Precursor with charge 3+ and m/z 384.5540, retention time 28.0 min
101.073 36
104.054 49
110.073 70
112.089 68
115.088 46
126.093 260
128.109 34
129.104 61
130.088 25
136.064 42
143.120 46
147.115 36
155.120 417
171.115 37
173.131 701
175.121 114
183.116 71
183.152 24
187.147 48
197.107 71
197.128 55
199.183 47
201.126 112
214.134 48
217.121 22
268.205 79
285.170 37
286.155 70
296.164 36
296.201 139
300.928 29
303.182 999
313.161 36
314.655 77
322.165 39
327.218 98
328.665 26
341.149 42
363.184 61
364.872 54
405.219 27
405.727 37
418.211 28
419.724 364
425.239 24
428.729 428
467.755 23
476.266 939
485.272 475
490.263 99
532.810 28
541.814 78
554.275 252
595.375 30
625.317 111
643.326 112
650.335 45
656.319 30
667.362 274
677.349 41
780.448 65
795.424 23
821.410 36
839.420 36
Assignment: S(-18.01)LIGRPQDQR
Match probability: 75%
Also possible: -
Precursor neutral mass: 1150.640 Da
Peak labels:
175.12: y1
303.18: y2
418.21: y3
643.33: y5
322.17: y5^2
428.73: y7^2
485.27: y8^2
541.81: y9^2
183.12: b2
296.20: b3
425.24: b8^2
285.17: y2-H2O
286.16: y2-NH3
625.32: y5-H2O
313.16: y5-H2O^2
839.42: y7-NH3
419.72: y7-H2O^2
476.27: y8-H2O^2
532.81: y9-H2O^2
155.12: a2
268.21: a3
143.12: int(IG-CO)
171.12: int(IG)
214.13: int(GR)
327.22: int(IGR)
341.15: int(PQD)
101.07: immonium Q
112.09: immonium R-NH3

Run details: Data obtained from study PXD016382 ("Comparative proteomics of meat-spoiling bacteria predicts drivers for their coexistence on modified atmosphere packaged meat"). Sample details: material: bacterial cells; medium: meat simulation medium; time: exponential growth phase. Proteolytic enzyme: trypsin. The fragmentation method was HCD, and the measurements were made on Q Exactive HF-X.